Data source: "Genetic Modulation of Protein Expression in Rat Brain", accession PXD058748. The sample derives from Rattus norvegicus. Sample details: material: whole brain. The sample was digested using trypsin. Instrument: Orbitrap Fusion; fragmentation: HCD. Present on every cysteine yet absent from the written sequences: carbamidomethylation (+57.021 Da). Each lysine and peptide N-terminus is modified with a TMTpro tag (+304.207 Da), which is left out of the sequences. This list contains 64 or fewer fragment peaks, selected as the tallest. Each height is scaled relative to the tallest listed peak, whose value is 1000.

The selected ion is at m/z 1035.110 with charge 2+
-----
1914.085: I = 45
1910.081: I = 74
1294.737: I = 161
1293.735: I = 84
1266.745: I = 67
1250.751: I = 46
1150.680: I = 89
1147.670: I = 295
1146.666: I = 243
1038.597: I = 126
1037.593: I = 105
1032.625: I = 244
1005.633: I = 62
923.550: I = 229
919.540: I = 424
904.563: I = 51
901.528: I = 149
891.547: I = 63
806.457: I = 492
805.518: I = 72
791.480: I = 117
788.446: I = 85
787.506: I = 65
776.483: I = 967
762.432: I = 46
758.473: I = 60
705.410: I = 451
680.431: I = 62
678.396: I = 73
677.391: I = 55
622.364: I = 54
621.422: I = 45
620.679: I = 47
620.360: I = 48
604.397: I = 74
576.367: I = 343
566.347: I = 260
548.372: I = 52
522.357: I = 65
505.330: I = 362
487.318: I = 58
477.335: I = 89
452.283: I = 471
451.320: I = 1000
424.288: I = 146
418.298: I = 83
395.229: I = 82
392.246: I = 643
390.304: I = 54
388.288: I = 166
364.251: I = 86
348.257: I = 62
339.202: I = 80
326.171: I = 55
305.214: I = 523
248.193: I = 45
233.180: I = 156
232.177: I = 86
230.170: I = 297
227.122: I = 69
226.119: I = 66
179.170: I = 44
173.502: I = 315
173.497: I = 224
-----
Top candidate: SLAETLLNFPLDK
Match probability: 99%
Chemical formula: C83[13C]14H159N17[15N]4O27 | Theoretical neutral mass: 2068.2065 Da | Explained intensity: 67% | Backbone bonds with an ion: 11 of 12 | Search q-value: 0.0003 | Measured neutral mass: 2068.205 Da | Residues the ladder does not order: P10-L11
Identified fragments:
ion	m/z
y1+	451.32
y4+	776.48
b1+	392.25
cleaved tag	305.21
b5+	806.46
b4+	705.41
b6+	919.54
b2+	505.33
b3+	576.37
b8+ M+1	1147.67
y2+	566.35
b7+	1032.63
b8+	1146.67
y5+	923.55
b6-H2O+	901.53
y6+ M+1	1038.60
y6+	1037.59
y7+	1150.68
a2+	477.34
a1+	364.25
b5-H2O+	788.45
b9+	1293.74
a6+	891.55
y4-H2O+	758.47
b2-H2O+	487.32
int. PLD	326.17
a3+	548.37